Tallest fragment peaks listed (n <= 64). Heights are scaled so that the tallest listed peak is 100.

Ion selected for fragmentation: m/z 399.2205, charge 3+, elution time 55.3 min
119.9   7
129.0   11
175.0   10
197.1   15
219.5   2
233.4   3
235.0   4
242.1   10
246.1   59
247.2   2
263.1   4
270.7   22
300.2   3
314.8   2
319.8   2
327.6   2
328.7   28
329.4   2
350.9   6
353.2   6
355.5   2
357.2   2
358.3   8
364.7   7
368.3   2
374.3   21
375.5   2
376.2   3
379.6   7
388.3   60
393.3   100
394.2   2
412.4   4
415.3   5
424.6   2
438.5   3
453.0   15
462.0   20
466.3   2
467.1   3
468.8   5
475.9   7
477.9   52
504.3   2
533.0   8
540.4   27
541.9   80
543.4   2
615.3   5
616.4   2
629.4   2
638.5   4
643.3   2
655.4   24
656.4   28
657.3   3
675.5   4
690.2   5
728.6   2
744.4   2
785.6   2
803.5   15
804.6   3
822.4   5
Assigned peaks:
m/z 175.0: y1 +R
m/z 246.1: y2 +A
m/z 393.3: y3 +F
m/z 197.1: y3^2
m/z 540.4: y4 +F
m/z 270.7: y4^2
m/z 655.4: y5 +D
m/z 477.9: y7^2 +LE(+57.02)
m/z 541.9: y8^2 +K
m/z 242.1: b2 +LK
m/z 355.5: b3 +L
m/z 656.4: b5 +E(+57.02)D
m/z 803.5: b6 +F
m/z 475.9: b7^2 +F
m/z 376.2: y3-NH3
m/z 533.0: y8-H2O^2
m/z 328.7: b5^2 or y5^2
m/z 394.2: y3 iso1
m/z 657.3: b5 iso1
m/z 804.6: b6 iso1
Rank 1: LKLE(+57.02)DFFAR, low / LKLED(+57.02)FFAR, very low / LK(+57.02)LEDFFAR, very low
Same sequence; the site is what is uncertain.
Measured neutral mass: 1194.640 Da

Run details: Sample organism: Homo sapiens. Enzyme: trypsin. Instrument: LTQ Orbitrap, CID. MS2 resolution: low (0.5 m/z tolerance).